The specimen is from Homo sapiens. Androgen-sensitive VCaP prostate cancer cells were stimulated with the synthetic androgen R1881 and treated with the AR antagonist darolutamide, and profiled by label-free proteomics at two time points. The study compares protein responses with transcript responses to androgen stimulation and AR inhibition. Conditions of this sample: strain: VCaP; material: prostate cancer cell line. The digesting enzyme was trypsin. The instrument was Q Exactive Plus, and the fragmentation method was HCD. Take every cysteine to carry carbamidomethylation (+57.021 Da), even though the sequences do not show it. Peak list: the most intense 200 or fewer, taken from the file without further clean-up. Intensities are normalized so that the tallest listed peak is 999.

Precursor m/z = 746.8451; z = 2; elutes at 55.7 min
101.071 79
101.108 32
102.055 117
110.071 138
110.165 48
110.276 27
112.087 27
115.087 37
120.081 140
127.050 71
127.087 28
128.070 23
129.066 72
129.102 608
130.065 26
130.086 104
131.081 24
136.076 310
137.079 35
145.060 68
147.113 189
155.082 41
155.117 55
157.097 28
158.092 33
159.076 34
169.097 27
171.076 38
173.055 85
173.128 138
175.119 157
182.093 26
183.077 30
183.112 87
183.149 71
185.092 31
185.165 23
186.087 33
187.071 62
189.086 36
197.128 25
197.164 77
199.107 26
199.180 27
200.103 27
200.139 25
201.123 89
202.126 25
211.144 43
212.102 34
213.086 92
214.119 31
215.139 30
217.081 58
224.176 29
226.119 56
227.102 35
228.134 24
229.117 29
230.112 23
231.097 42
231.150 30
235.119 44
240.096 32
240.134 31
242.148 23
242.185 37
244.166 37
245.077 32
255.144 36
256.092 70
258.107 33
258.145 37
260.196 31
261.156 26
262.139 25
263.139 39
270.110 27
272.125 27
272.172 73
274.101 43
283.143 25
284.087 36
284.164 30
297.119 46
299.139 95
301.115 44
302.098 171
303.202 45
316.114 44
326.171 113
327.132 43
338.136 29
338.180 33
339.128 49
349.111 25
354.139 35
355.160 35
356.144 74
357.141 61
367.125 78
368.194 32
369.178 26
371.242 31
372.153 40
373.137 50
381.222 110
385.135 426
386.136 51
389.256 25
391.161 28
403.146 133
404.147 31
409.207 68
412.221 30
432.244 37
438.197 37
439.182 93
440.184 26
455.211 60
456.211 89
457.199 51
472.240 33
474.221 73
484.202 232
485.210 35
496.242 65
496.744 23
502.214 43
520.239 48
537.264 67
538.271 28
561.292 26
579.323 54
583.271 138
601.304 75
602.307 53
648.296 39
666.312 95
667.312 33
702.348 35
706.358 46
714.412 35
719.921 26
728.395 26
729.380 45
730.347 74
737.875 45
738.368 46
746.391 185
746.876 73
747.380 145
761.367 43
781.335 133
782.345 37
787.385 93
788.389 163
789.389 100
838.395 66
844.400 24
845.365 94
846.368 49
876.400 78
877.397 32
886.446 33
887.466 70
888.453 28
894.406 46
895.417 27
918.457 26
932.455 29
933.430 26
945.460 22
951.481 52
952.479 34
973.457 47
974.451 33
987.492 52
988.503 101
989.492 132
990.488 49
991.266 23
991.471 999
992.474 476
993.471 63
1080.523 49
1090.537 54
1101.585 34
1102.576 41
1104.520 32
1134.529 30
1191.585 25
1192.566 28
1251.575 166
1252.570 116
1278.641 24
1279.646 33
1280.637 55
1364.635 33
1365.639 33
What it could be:
#1 N(deam)GETVPIDEQFDK (secure)
Modifications: deamidation on N1
Matched intensity: 41%
Backbone bonds with an ion: 10 of 12
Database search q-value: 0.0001
From protein: Kinesin-1 heavy chain (KIF5B, P33176)
Taxon: Homo sapiens
Residues whose order the peaks leave open: N1-G2, P6-I7
Identified fragments: y8 = 991.47, y1-H2O = 129.10, y8 13C = 992.47, b4-H2O = 385.14, b5-H2O = 484.20, y1 = 147.11, b3 = 302.10, imm(F) = 120.08, int PIDEQ = 583.27, b4 = 403.15, y6 = 781.34, imm(E) = 102.06, int PID = 326.17, y1-NH3 = 130.09, y5 = 666.31, b2 = 173.06, imm(Q) = 101.07, y7-H2O = 876.40, a5 = 474.22, y3 = 409.21, a2 = 145.06, y4 = 537.26, y8++ = 496.24, y8 13C2 = 993.47, int PIDE = 455.21, y9 = 1090.54, b4-H2O 13C = 386.14, int DEQ = 373.14, y4-NH3 = 520.24, y8-H2O = 973.46, b5 = 502.21, a3 = 274.10, y5-H2O = 648.30, y6 13C = 782.35, b3-H2O = 284.09, y5 13C = 667.31, imm(K) = 101.11, y7-H2O 13C = 877.40, b4 13C = 404.15, int QFD = 391.16, y4 13C = 538.27, y2 = 262.14, y10 = 1191.59, y8++ 13C = 496.74